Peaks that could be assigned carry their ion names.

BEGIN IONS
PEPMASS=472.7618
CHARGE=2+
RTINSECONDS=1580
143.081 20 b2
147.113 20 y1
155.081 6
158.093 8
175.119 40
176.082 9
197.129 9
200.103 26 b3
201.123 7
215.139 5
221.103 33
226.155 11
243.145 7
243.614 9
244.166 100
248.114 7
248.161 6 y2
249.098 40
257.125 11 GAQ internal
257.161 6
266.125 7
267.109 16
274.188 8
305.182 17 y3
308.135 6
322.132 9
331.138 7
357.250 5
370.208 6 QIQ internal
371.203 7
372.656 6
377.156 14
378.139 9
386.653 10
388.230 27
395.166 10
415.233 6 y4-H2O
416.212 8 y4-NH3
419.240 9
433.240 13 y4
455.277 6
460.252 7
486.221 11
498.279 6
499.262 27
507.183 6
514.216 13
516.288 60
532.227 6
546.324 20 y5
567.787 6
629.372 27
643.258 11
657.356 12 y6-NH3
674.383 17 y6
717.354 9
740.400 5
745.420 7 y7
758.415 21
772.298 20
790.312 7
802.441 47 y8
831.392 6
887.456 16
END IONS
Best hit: AAGAQIQGTK (confidence 99%)
Molecular formula: C39H69N13O14
Precursor error: +0.4 ppm
Explained intensity: 25%
Bonds covered: 8 of 9
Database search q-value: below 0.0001
Organism: Rattus norvegicus
Measured neutral mass: 943.509 Da
Residues the ladder does not order: none
Apparently also in the isolation window: EHQHEEIQNVR/3 at m/z 473.56, with y1 175.119, b2 267.109, y2 274.188, y3 388.230, b3 395.166, y4 516.288, b4 532.227, y5 629.372, y6 758.415, b6 790.312, y7 887.456

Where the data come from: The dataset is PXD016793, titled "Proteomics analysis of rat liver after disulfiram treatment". Taxonomy: Rattus norvegicus. The sample: strain: Sprague-Dawley; material: liver; treatment: disulfiram; dose: 100 mg/kg body weight; medium: standard diet; time: 12 weeks. Digestion: trypsin. Instrument = Q Exactive; fragmentation = HCD.